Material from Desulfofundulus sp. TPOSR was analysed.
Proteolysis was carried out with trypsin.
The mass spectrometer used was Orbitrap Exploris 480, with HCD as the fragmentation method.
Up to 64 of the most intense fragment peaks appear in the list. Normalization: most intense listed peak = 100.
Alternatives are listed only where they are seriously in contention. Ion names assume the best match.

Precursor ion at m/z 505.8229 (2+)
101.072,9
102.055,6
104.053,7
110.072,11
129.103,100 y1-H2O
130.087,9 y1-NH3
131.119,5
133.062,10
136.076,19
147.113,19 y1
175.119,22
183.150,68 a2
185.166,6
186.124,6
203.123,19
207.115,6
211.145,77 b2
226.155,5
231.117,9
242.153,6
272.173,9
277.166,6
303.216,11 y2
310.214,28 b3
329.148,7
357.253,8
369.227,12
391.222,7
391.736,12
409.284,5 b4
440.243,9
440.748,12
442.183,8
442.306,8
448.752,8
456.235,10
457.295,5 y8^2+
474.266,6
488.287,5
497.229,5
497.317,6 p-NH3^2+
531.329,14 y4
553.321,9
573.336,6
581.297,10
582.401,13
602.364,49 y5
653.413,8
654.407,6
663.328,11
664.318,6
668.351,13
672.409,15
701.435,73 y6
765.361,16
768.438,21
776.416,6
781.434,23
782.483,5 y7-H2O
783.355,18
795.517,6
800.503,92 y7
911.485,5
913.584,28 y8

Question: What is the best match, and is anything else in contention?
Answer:
* PLVVALDRK (high, 99%)

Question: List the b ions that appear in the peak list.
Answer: b2, b3 and b4.